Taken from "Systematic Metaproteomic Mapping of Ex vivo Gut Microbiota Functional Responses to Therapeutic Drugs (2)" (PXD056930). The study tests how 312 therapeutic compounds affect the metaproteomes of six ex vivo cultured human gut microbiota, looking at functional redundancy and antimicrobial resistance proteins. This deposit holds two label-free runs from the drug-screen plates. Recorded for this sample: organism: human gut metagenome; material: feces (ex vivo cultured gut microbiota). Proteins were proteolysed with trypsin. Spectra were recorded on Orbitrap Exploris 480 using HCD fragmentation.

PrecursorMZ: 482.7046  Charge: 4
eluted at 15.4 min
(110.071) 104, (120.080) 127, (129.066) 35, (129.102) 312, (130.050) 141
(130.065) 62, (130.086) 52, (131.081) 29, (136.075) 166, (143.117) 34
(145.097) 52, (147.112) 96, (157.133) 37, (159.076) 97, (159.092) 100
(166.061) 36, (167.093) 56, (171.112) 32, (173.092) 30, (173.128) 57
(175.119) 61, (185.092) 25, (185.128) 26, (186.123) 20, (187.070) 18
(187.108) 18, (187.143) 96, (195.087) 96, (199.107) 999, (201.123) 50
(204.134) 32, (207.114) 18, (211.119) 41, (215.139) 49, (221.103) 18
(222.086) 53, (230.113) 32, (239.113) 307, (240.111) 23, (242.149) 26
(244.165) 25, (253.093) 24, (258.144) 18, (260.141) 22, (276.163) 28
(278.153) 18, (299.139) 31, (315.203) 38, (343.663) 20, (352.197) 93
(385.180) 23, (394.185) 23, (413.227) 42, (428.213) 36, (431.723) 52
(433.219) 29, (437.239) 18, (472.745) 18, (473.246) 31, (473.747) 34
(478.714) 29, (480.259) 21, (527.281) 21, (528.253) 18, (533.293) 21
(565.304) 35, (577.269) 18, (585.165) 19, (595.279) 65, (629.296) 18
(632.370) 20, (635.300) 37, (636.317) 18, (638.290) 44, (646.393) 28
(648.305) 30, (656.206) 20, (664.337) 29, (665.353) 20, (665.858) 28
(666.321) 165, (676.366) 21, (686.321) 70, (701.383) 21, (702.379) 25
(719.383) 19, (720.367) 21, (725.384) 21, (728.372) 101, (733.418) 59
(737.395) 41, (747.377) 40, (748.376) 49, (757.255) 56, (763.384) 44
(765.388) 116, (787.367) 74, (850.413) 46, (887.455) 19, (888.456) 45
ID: TADHGC[Carbamidomethyl]DPTWTGTDHTR (0.90)
Calculated mass: 1926.7915 Da
Explained intensity: 13%
Neutral mass: 1926.789 Da
Peptide ends: one end was not made by the enzyme
Fragment assignments: 110.071 immonium H, 145.097 a2, 159.092 immonium W, 173.092 b2, 175.119 y1, 207.114 y3 2+, 276.163 y2, 343.663 y6 2+, 385.180 y7-H2O 2+, 394.185 y7 2+, 413.227 y3, 478.714 y8-NH3 2+, 528.253 y4, 577.269 y10-H2O 2+, 629.296 y5, 686.321 y6, 757.255 b7, 787.367 y7